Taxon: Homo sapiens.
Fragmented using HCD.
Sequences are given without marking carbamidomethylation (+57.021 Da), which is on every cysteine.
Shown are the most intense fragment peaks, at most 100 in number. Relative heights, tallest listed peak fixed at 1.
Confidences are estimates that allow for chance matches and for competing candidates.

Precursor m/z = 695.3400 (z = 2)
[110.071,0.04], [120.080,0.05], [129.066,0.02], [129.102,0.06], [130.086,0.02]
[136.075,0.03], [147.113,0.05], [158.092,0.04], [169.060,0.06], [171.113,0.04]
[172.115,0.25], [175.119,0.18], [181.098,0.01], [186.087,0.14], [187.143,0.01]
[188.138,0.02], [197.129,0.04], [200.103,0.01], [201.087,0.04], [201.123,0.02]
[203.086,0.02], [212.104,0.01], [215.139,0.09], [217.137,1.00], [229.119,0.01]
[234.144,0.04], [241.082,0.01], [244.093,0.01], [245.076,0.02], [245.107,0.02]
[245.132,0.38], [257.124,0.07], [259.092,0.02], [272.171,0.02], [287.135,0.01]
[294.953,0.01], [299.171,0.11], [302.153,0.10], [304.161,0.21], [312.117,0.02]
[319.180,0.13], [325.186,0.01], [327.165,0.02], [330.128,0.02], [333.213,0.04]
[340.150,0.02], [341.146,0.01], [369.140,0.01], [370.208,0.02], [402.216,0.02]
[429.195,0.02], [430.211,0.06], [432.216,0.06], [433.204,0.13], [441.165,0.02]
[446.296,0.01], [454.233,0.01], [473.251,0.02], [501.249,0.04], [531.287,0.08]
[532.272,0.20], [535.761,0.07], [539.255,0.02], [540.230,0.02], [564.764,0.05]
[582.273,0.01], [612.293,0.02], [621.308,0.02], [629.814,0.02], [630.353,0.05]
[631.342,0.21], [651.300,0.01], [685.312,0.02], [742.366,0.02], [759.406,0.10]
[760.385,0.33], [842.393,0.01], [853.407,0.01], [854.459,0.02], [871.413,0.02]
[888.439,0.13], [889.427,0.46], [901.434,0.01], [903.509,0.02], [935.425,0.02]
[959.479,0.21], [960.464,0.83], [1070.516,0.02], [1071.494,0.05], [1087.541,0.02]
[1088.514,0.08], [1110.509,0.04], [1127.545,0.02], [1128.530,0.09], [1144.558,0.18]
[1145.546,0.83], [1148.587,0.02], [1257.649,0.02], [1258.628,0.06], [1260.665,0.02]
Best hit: MLGQAEEVVQ(+0.98)ER
P(correct): 99%
Monoisotopic mass: 1388.6606 Da | Protein match: T-complex protein 1 subunit alpha (TCP1, P17987) | Position in protein: 344-355 | Protein's organism: Homo sapiens | Order taken from the database: none
Annotation: {"y1-NH3": 158.092, "internal LG": 171.113, "y1": 175.119, "internal GQ": 186.087, "internal QA": 200.103, "internal AE": 201.087, "internal EV-CO": 201.123, "a2": 217.137, "internal EV": 229.119, "internal EE-H2O": 241.082, "b2": 245.132, "internal GQA": 257.124, "internal EE": 259.092, "y2-NH3": 287.135, "internal LGQ": 299.171, "b3": 302.153, "y2": 304.161, "internal AEE-H2O": 312.117, "internal AEE": 330.128, "internal LGQA": 370.208, "a4": 402.216, "internal AEEV": 429.195, "b4": 430.211, "y3": 433.204, "a5": 473.251, "b5": 501.249, "y4": 532.272, "y9-H2O^2": 535.761, "y10-NH3^2": 564.764, "y11-NH3^2": 621.308, "y11^2": 629.814, "y5": 631.342, "y6-H2O": 742.366, "y6": 760.385, "y7-H2O": 871.413, "y7": 889.427, "y8": 960.464, "y9-H2O": 1070.516, "y9-NH3": 1071.494, "y9": 1088.514, "y10": 1145.546, "y11": 1258.628}